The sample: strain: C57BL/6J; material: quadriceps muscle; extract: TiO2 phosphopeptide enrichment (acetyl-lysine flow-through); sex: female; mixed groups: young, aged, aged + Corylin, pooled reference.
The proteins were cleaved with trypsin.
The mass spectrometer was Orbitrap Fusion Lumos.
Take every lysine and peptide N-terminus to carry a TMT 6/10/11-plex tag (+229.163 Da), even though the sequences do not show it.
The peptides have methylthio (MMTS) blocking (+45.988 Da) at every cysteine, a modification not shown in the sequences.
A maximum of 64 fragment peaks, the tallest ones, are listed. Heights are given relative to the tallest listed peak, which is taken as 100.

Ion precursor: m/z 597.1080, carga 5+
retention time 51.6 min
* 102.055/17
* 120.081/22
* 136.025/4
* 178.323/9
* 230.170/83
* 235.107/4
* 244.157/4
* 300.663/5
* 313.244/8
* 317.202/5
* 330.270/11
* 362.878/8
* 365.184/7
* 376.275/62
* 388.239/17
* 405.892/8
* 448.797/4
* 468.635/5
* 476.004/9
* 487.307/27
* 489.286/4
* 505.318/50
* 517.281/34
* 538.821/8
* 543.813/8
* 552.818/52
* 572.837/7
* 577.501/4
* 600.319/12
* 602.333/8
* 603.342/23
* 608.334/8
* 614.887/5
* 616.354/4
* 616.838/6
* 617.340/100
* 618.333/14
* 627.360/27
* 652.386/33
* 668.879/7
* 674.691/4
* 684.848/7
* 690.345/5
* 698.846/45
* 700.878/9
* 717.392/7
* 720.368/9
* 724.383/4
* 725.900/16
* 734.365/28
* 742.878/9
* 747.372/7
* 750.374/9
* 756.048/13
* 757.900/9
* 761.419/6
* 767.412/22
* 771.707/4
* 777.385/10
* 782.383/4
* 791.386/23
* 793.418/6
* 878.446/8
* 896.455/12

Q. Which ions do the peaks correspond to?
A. 617.340 -> b7^2+; 230.170 -> cleaved tag; 376.275 -> y1; 552.818 -> b6^2+; 505.318 -> y2; 517.281 -> b3; 652.386 -> y3; 627.360 -> y6^2+; 487.307 -> y2-H2O; 120.081 -> F immonium; 767.412 -> y4; 388.239 -> b2; 102.055 -> E immonium; 725.900 -> y8-CH4SO^2+; 618.333 -> b4; 600.319 -> b4-H2O; 896.455 -> y5; 777.385 -> b14^3+; 700.878 -> y7^2+; 757.900 -> y8^2+; 602.333 -> KED internal; 543.813 -> b6-H2O^2+; 608.334 -> b7-H2O^2+; 878.446 -> y5-H2O; 668.879 -> y7-CH4SO^2+; 747.372 -> b5; 761.419 -> y9-CH4SO^2+; 793.418 -> y9^2+; 317.202 -> b1; 690.345 -> b8-NH3^2+; 782.383 -> b10-H2O^2+; 489.286 -> a3; 616.354 -> EKE internal; 244.157 -> y2-H2O^2+

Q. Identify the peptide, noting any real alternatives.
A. SAETEKEM(diox)ANM(ox)KEDFEK
Assignment confidence: 0.90

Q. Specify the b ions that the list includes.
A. b1, b2, b3, b4, b5, b6, b7 and b14.

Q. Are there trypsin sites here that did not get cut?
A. It contains 2, located after K6 and K12.

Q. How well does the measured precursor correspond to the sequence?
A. Theoretical m/z 597.1109; mass error -4.8 ppm.